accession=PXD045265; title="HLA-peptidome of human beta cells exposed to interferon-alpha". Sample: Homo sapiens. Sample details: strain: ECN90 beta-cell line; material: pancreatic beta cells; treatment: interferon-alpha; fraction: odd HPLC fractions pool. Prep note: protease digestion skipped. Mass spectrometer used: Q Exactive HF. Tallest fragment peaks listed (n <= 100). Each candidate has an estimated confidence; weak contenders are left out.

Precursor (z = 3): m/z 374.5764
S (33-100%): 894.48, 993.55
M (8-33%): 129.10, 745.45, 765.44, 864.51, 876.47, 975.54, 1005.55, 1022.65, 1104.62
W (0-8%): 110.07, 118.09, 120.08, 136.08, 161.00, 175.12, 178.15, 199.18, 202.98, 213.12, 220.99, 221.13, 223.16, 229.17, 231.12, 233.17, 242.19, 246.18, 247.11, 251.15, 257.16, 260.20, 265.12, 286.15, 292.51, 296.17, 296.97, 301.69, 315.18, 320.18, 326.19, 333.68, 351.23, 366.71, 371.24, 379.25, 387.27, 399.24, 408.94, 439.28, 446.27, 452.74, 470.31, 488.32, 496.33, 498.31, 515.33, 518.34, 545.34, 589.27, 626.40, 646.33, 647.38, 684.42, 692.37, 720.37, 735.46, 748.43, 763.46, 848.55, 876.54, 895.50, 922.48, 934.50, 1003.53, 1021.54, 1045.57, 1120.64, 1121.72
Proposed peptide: RELVKHLKV, probability 0.90
Formula: C51H92N16O12
Calculated mass: 1120.7081 Da
Share of listed intensity explained: 13%
Cleavages seen: 7 of 8
Organism: Homo sapiens
Precursor neutral mass: 1120.707 Da
Annotated peaks:
- 110.07: immonium H
- 118.09: y1+
- 246.18: y2+
- 286.15: b2+
- 371.24: a3+
- 399.24: b3+
- 470.31: a4+
- 496.33: y4+
- 498.31: b4+
- 626.40: b5+
- 735.46: a6+
- 745.45: b6-H2O+
- 763.46: b6+
- 848.55: a7+
- 876.54: b7+
- 1121.72: parent+